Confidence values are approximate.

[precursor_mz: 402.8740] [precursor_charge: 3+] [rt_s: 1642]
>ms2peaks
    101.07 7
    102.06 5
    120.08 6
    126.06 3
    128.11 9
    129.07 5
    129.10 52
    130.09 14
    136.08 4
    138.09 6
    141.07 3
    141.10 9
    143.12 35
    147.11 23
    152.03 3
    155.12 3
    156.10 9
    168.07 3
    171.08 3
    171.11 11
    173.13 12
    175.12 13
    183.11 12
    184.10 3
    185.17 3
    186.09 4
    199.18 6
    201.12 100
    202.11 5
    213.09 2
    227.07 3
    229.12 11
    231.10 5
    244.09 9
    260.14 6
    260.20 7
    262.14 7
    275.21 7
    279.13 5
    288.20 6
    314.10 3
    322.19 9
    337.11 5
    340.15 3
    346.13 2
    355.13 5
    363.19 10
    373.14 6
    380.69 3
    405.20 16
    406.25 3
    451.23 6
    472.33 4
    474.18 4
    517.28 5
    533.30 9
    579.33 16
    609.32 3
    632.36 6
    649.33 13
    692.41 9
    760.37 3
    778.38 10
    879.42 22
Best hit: DLVTEDQMKK (near certain)
Modified residues: none | Monoisotopic mass: 1205.5962 Da | Precursor mass error: +3.3 ppm | Bond coverage: 7 of 9 | Protein: CobW C-terminal domain-containing protein (HMPREF9195_02029, A0AA87TE72)
Annotated peaks: 101.07 (imm. Q), 102.06 (imm. E), 129.10 (y1-H2O), 130.09 (y1-NH3), 147.11 (y1), 201.12 (a2), 229.12 (b2), 275.21 (y2), 346.13 (TED internal), 355.13 (EDQ-H2O internal), 373.14 (EDQ internal), 380.69 (y6-H2O^2+), 406.25 (y3), 474.18 (TEDQ internal), 517.28 (y4-NH3), 649.33 (y5), 760.37 (y6-H2O), 778.38 (y6), 879.42 (y7)

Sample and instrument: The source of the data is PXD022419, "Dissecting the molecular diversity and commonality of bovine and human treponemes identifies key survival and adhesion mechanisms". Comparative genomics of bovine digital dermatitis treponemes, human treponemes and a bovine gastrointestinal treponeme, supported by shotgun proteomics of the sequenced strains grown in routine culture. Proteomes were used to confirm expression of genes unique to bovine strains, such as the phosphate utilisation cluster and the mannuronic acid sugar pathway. Recorded for this sample: organism: Treponema sp. T19; material: cell pellet. The digestion used trypsin. These spectra were measured on Q Exactive.